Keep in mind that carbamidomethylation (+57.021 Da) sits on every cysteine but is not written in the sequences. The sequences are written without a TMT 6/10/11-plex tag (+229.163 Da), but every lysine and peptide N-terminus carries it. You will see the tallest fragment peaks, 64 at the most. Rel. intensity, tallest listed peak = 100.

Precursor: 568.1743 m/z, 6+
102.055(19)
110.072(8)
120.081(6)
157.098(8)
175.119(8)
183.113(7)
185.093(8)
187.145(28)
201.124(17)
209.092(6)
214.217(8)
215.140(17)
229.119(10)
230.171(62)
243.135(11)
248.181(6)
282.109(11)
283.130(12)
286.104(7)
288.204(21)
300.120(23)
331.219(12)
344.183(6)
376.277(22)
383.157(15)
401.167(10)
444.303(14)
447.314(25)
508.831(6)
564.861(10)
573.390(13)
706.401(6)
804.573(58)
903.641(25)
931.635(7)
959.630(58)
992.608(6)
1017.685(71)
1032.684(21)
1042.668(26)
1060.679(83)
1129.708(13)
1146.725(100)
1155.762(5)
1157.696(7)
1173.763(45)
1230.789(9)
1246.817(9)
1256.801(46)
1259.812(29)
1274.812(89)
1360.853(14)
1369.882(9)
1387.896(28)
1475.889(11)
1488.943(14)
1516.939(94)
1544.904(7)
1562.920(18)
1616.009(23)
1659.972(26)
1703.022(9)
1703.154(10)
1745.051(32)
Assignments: 376.277 y1 +K | 447.314 y2 +A | 804.573 y3 +K | 903.641 y4 +V | 1017.685 y5 +N | 1146.725 y6 +E | 1259.812 y7 +I | 1360.853 y8 +T | 1475.889 y9 +D | 1562.920 y10 +S | 1659.972 y11 +P | 331.219 b1 +T | 444.303 b2 +L | 959.630 b5 +TGK | 1060.679 b6 +T | 1173.763 b7 +I | 1274.812 b8 +T | 1387.896 b9 +L | 1516.939 b10 +E | 1616.009 b11 +V | 1745.051 b12 +E | 1129.708 y6-NH3 | 564.861 y6-H2O++ | 1544.904 y10-H2O | 1042.668 b6-H2O | 1155.762 b7-H2O | 1256.801 b8-H2O | 1369.882 b9-H2O | 931.635 a5 | 1032.684 a6 | 1246.817 a8 | 1488.943 a10 | 157.098 int. PS-CO | 185.093 int. PS | 187.145 int. LT-CO | 201.124 int. EV-CO | 215.140 int. LT | 229.119 int. EV | 243.135 int. LE | 282.109 int. PSD-H2O | 300.120 int. PSD | 344.183 int. TLE | 401.167 int. PSDT | 102.055 E immonium | 230.171 whole tag
Matches:
1. TLTGKTITLEVEPSDTIENVKAK [firm, 99%]
Modified residues: only the fixed ones
Monoisotopic mass: 3402.9997 Da
Measured neutral mass: 3403.002 Da
Stretches of unproven order: T3-K5

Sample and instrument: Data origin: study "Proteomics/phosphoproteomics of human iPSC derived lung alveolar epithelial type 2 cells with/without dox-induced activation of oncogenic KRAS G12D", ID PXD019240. The sample under study is from Homo sapiens. Conditions of this sample: strain: iPSC line with NKX2-1 GFP and SFTPC tdTomato reporters; material: iPSC-derived alveolar epithelial type 2 cells; genotype: doxycycline-inducible KRAS G12D in AAVS1; extract: whole proteome; tmt mix: doxycycline vs vehicle. The protein sample was treated with trypsin for digestion. The measurements were made on Q Exactive HF-X. Note that fragments of known charge are reported as if singly charged.